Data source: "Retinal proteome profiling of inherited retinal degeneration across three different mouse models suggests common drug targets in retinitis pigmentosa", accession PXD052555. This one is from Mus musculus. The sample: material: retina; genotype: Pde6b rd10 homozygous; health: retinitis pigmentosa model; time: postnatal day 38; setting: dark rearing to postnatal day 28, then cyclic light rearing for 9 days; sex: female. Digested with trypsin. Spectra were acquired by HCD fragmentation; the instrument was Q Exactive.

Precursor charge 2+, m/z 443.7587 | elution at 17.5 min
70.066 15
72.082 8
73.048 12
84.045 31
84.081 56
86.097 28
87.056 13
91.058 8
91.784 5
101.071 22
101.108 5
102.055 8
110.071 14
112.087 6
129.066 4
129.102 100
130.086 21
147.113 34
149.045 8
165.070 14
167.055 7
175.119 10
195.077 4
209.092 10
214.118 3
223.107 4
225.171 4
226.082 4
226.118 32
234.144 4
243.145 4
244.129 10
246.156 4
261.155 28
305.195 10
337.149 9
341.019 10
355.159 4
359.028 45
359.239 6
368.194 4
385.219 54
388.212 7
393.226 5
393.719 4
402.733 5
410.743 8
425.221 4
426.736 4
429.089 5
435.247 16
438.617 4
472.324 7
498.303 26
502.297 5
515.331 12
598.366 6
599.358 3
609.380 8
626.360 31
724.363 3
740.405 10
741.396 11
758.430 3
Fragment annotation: 147.113 [y1], 261.155 [y2], 502.297 [y4], 385.219 [b3], 498.303 [b4], 626.360 [b5], 740.405 [b6], 129.102 [y1-H2O], 130.086 [y1-NH3], 243.145 [y2-H2O], 244.129 [y2-NH3], 368.194 [b3-NH3], 598.366 [a5], 435.247 [p-NH3^2], 84.045 [Q-NH3 immonium], 84.081 [K-NH3 immonium], 86.097 [L/I immonium], 87.056 [N immonium], 101.071 [Q immonium], 101.108 [K immonium], 112.087 [R-NH3 immonium]
Proposed peptides:
#1 RLDIQNK: 60%
Precursor neutral mass: 885.503 Da